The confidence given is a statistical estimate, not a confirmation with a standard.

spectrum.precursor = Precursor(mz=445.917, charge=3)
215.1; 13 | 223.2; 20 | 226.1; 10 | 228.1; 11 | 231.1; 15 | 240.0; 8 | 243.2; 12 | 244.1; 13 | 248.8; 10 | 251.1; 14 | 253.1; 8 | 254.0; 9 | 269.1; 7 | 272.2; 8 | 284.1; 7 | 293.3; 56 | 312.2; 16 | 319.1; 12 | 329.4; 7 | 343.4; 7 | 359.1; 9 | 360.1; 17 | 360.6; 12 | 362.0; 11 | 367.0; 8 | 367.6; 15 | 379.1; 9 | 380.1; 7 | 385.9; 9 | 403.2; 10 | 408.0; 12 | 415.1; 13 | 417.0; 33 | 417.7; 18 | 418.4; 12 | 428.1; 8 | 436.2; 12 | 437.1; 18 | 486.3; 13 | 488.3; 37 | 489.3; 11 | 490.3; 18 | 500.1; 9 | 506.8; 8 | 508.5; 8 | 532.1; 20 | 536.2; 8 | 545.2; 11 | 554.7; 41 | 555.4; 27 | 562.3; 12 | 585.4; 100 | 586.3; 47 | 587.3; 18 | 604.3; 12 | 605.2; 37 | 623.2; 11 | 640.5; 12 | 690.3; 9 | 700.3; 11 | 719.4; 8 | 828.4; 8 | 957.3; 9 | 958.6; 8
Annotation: 417.0 -> y3 +LER, 488.3 -> y4 +A, 585.4 -> y5 +P, 293.3 -> y5 2+, 700.3 -> y6 +D, 828.4 -> y7 +K, 415.1 -> y7 2+, 957.3 -> y8 +E, 536.2 -> y9 2+ +I, 604.3 -> y10 2+ +H, 379.1 -> b3 +KHI, 319.1 -> b5 2+ +EK, 284.1 -> y5-H2O 2+, 490.3 -> b4-H2O, 489.3 -> y4 iso1, 586.3 -> y5 iso1
Candidate: KHIEKDPALER [0.99]
PTMs: none
Bond coverage: 8 of 10
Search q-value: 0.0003
Order taken from the database: L9-R11

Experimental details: The sample is from Arabidopsis thaliana. Recorded for this sample: genotype: DCS5 overexpression (YFP tag); treatment: immunoprecipitation bait DCS5 (YFP tag). Proteolysis was carried out with trypsin. Fragment spectra were generated by HCD and measured on Orbitrap Fusion. Fragment tolerance: 0.5 m/z.